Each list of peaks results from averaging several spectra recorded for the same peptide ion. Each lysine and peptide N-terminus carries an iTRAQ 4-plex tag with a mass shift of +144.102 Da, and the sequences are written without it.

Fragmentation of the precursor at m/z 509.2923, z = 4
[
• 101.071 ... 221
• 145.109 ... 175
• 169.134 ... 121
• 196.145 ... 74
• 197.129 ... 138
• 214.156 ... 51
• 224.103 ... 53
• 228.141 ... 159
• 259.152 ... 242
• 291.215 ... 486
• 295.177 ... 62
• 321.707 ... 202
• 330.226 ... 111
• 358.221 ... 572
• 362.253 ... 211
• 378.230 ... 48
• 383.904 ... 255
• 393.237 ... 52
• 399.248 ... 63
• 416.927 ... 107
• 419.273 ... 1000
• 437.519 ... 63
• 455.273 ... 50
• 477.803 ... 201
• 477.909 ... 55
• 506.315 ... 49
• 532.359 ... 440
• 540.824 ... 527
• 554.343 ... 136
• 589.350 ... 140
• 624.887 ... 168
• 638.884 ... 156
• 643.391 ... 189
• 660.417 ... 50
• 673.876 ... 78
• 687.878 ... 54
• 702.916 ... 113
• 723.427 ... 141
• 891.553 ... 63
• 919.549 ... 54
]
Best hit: NVPVQKGS[+79.9663]PVQLGAK, 0.99
PTMs: phosphorylation on S8
Theoretical neutral mass: 2033.1400 Da
Intensity explained: 75%
Bond coverage: 11 of 14
Species: Mus musculus
Matched peaks: 291.215 y1+; 362.253 y2+; 419.273 y3+; 532.359 y4+; 660.417 y5+; 259.152 b1+; 358.221 b2+; 455.273 b3+; 554.343 b4+; 477.803 b6++; 506.315 b7++; 687.878 b10++; 643.391 y5-NH3+; 540.824 b8-H3PO4++; 589.350 b9-H3PO4++; 638.884 b10-H3PO4++; 702.916 b11-H3PO4++; 330.226 a2+; 169.134 internal VP-CO; 197.129 internal VP; 101.071 immonium Q; 145.109 cleaved tag

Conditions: The material is from Mus musculus. Fragmentation was carried out by HCD.